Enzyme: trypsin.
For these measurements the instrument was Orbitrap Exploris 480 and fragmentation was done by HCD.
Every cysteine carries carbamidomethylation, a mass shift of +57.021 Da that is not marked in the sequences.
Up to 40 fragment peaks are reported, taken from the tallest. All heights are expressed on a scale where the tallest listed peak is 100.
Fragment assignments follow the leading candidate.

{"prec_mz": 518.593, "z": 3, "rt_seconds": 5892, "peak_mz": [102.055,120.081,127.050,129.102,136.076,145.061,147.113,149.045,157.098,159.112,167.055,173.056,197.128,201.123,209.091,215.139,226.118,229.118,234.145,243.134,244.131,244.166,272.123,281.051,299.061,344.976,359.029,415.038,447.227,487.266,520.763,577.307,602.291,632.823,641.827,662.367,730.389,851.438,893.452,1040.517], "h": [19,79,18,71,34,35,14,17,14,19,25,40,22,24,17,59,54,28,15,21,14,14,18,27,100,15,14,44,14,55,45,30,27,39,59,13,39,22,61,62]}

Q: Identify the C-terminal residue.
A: K, that is, lysine.

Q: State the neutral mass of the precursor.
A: It comes to 1552.757 Da, via (m/z − 1.00728) × 3.

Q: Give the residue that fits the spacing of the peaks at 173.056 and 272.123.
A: The interval measures 99.067 and matches valine (V), residue mass 99.068.

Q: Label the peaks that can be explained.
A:
- y1 +K, 147.11
- y2 +P, 244.17
- y4 +WG, 487.27
- y5 +D, 602.29
- y6 +K, 730.39
- y7 +Y, 893.45
- y7++, 447.23
- y8 +F, 1040.52
- y8++, 520.76
- y9++ +I, 577.31
- y10++ +E, 641.83
- b2 +DG, 173.06
- b3 +V, 272.12
- y1-H2O, 129.10
- y10-H2O++, 632.82
- a2, 145.06
- a3, 244.13
- int GV, 157.10
- int VE-CO, 201.12
- int EI-CO, 215.14
- int VE, 229.12
- int EI, 243.13
- immonium E, 102.06
- immonium F, 120.08
- immonium Y, 136.08

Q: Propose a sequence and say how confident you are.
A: {"DGVEIFYKDWGPK": 0.99}